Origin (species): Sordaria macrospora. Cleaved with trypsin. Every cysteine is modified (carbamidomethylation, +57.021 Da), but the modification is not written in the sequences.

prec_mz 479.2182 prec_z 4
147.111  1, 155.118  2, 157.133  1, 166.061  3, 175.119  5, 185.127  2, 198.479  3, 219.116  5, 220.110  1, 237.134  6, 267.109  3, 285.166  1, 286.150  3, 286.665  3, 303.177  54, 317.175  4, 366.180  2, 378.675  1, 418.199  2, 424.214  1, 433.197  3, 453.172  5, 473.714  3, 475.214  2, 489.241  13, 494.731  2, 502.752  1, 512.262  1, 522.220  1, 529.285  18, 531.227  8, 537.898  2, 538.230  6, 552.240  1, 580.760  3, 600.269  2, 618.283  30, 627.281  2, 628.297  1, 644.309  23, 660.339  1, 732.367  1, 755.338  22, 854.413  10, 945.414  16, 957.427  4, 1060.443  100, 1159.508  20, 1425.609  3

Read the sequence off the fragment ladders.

The neutral mass is 1912.844 Da for the 4+ precursor at m/z 479.2182.

Reading the y ions from the C-terminus, with water plus a proton (19.018) as the start:
y1 175.119: +156.101 = R
y2 303.177: +128.058 = Q
y3 418.199: +115.022 = D
y4 489.241: +71.042 = A
y5 618.283: +129.042 = E
y6 755.338: +137.055 = H
y7 854.413: +99.075 = V
Last y ion to whole peptide (MH+): 1059.44 = residues left unassigned

b ions read from the N-terminal end; the starting point is a proton (1.007):
b? 529.285: +528.278 = residues left unassigned
b? 644.309: +115.024 = D
b? 945.414: +301.105 = perhaps D + W (order unknown)
b? 1060.443: +115.029 = D
b? 1159.508: +99.065 = V
b? 1425.609: +266.101 = perhaps E + H (order unknown)

Result: [528.278]D[301.105]DVHEADQR, incomplete where a mass is shown.

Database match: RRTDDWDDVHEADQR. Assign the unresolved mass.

528.278: RRTD, 528.277 by calculation
301.105: WD, 301.106 by calculation
Total: 1912.841 Da calculated, 1912.844 Da from the precursor.

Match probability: 99%
Ion assignments:
ion	m/z
y1	175.119
internal-VH	237.134
internal-HE	267.109
y2-H2O	285.166
y2-NH3	286.150
y2	303.177
y3	418.199
internal-HEAD	453.172
y4	489.241
b4-NH3	512.262
b8-NH3++	522.220
b4	529.285
b13+++	537.898
y5-H2O	600.269
y5	618.283
b5-NH3	627.281
b5	644.309
y6	755.338
y7	854.413
b7	945.414
p++	957.427
b8	1060.443
b9	1159.508
b11	1425.609